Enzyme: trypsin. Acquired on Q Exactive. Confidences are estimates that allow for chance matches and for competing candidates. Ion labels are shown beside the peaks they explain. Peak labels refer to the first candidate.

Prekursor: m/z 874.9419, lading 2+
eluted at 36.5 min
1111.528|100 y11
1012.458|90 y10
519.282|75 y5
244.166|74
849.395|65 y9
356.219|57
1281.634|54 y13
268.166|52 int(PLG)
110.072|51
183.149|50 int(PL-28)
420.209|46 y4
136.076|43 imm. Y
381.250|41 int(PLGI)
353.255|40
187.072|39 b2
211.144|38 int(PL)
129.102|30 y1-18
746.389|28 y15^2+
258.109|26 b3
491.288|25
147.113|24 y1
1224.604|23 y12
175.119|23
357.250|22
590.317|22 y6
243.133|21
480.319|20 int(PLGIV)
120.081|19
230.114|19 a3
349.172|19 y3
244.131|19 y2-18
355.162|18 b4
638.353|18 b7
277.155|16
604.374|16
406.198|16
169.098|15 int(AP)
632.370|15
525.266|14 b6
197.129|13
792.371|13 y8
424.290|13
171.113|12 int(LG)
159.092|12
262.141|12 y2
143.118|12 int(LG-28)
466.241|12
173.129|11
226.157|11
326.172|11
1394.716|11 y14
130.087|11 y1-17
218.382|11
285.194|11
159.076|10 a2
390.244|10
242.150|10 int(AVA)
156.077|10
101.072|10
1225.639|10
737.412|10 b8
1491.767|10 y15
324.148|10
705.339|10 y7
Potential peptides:
1) GEAPLGIVYGSDAVASDK (confidence 99%)
PTMs: none
Chemical formula: C76H121N19O28
Error: +3.7 ppm
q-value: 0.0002
Neutral mass: 1747.869 Da